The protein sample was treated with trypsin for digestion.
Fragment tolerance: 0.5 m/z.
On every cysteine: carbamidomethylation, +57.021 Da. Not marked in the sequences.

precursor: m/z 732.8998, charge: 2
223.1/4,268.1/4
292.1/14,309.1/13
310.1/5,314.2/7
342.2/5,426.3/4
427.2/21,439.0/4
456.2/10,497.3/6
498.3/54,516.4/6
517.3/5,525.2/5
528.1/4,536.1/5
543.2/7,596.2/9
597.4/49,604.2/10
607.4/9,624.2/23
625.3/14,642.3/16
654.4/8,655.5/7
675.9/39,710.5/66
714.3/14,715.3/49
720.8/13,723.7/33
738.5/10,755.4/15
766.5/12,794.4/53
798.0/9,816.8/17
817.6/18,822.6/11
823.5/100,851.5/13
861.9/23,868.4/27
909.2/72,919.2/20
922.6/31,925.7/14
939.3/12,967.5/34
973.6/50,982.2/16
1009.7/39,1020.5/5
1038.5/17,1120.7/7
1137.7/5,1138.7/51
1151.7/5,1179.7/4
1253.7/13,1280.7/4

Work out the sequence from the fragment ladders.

Precursor m/z 732.8998, charge 2+, neutral mass 1463.785 Da.

y fragments, read from the C-terminus, starting with one water and one proton (19.018):
y? 314.2: +295.2 = an unassigned stretch
y? 427.2: +113.0 = L/I
y? 498.3: +71.1 = A
y? 597.4: +99.1 = V
y? 710.5: +113.1 = L/I
y? 823.5: +113.0 = L/I
y? 922.6: +99.1 = V
y? 1009.7: +87.1 = S
y? 1138.7: +129.0 = E
y? 1253.7: +115.0 = D
Spacing between the final y ion and MH+: 211.1 = a mass that would fit N + P

With a proton (1.007) as the starting point, the b ladder from the N-terminus reads:
b? 456.2: +455.2 = an unassigned stretch
b? 543.2: +87.0 = S
b? 642.3: +99.1 = V
b? 755.4: +113.1 = L/I
b? 868.4: +113.0 = L/I
b? 967.5: +99.1 = V
b? 1038.5: +71.0 = A
b? 1151.7: +113.2 = L/I
b? 1280.7: +129.0 = E
MH+ less water exceeds the last b ion by 166.1, corresponding to an unassigned stretch

Partial sequence: [211.1 Da]DESVLLVALE[166.1 Da]. L = Leu or Ile.

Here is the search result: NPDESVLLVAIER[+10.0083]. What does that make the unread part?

211.1: NP, 211.096 by calculation
166.1: R[+10.0083], 166.109 by calculation
Total: 1463.786 Da calculated, 1463.785 Da from the precursor.

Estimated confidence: 99%
Peak annotations:
309.1  b3-18
314.2  y2
427.2  y3
439.0  b4-17
456.2  b4
498.3  y4
525.2  b5-18
543.2  b5
597.4  y5
642.3  b6
675.9  y12^2+
710.5  y6
723.7  precursor-18^2+
755.4  b7
823.5  y7
851.5  b8-17
868.4  b8
922.6  y8
967.5  b9
1009.7  y9
1020.5  b10-18
1038.5  b10
1120.7  y10-18
1138.7  y10
1151.7  b11
1253.7  y11
1280.7  b12